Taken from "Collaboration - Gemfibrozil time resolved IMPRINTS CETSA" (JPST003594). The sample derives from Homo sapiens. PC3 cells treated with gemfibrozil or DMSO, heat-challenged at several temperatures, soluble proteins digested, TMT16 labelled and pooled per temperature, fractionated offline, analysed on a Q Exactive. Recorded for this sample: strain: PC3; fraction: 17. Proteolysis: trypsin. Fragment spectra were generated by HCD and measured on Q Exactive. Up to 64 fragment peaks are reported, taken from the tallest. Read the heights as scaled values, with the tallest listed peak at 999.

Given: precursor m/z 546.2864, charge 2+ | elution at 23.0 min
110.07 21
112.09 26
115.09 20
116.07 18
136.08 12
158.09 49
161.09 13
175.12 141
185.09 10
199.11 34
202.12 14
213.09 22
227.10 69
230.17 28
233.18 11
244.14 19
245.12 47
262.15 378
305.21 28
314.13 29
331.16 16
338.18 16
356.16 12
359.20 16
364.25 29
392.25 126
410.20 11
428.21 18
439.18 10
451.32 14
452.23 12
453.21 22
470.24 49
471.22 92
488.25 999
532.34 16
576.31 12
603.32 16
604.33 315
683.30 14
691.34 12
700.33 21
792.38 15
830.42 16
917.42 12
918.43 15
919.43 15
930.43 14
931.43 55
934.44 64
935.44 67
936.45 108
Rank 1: (tmtpro)-SPDPESR
Match confidence: 90%
Modified residues: a TMTpro tag on the N-terminus | Formula: C39[13C]7H75N11[15N]2O17 | Mass error: +0.3 ppm | Bond coverage: 4 of 6 | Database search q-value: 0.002 | Protein match: Solute carrier family 12 member 5 (SLC12A5, Q9H2X9) | Location: 18-24 | Taxon: Homo sapiens | Observed mass: 1090.558 Da
Matched peaks: 175.12 (y1); 262.15 (y2); 488.25 (y4); 700.33 (y6); 392.25 (b1); 604.33 (b3); 830.42 (b5); 158.09 (y1-17); 244.14 (y2-18); 245.12 (y2-17); 470.24 (y4-18); 471.22 (y4-17); 683.30 (y6-17); 364.25 (a1); 185.09 (internal PD-28); 199.11 (internal PE-28); 213.09 (internal PD); 227.10 (internal PE); 314.13 (internal PES); 439.18 (internal PDPE); 112.09 (imm R-17); 305.21 (intact tag)